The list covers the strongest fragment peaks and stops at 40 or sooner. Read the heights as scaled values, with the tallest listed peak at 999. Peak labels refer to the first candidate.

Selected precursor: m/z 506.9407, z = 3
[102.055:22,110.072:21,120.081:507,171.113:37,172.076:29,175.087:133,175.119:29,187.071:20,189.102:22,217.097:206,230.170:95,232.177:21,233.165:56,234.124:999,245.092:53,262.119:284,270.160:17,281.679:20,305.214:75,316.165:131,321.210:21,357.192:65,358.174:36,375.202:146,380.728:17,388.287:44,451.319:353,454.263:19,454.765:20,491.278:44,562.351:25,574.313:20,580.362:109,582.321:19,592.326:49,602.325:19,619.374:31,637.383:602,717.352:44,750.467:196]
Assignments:
ion	m/z
intact tag	305.214
b3	592.326
y6	717.352
b2	491.278
y1	175.119
Imm-E	102.055
b3-H2O	574.313
y5	602.325
Best hit: [TMTpro]-ADTPIDANEIR
Estimated probability: 0.90
Precursor error: -0.5 ppm
Cleavages seen: 5 of 10
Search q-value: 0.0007
Residues the ladder does not order: A1-D2, P4-I5, A7-I10

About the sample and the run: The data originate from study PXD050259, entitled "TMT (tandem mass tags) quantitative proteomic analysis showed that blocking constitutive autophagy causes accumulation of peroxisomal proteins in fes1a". The origin of the sample is Arabidopsis thaliana. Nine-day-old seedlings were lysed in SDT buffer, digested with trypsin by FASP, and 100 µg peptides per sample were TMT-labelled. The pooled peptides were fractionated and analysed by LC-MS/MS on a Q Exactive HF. The enzyme used for digestion was trypsin. Run on Q Exactive HF, fragmented with HCD.